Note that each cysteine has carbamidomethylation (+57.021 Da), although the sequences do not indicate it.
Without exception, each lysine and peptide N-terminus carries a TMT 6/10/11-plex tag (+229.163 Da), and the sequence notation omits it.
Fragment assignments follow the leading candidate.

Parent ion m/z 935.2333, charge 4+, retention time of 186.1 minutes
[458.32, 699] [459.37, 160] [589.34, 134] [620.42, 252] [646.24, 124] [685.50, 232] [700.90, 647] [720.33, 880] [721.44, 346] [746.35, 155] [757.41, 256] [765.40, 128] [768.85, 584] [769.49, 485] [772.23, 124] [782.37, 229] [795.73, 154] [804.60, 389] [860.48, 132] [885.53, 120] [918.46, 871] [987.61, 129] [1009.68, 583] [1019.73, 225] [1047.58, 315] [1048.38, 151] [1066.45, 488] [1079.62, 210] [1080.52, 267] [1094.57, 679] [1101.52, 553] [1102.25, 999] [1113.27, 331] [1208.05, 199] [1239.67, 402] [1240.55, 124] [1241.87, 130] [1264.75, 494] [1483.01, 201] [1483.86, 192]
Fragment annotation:
y3 +PWR 458.32
y5 +NI 685.50
y7 +LS 885.53
y11 1239.67
y11²⁺ 620.42
y14²⁺ +PSI 768.85
y15²⁺ +A 804.60
y20²⁺ 1047.58
y21²⁺ +M 1113.27
b3 +DMI 589.34
b4 +M 720.33
b11²⁺ 700.90
b12²⁺ +I 757.41
b17²⁺ 1009.68
b18²⁺ +L 1066.45
b19²⁺ +A 1101.52
y3 isotope 459.37
b4 isotope 721.44
y11 isotope 1240.55
Sequence: DMIMPPSTLNAIMGGQMLAPSIPEGALSNIPWR
Confidence in the match: 90%
Alternatives: none
Modifications: only the fixed ones
Formula: C162[13C]4H270N41[15N]O47S4
Calculated mass: 3736.9016 Da
Share of listed intensity explained: 54%
Protein: Adaptor protein complex 3 (AP-3) (PAPYR_9613, A0ABQ8UDL5)
Location: 136-168
Protein's organism: Paratrimastix pyriformis
Measured neutral mass: 3736.904 Da

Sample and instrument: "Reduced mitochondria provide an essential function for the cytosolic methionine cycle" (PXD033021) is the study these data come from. Sample organism: Paratrimastix pyriformis. Recorded for this sample: material: cells; tmt channels: differential centrifugation subcellular fractions (LOPIT). The proteins were cleaved with trypsin. Run on Orbitrap Fusion, fragmented with CID. MS2 resolution: low (0.5 m/z tolerance).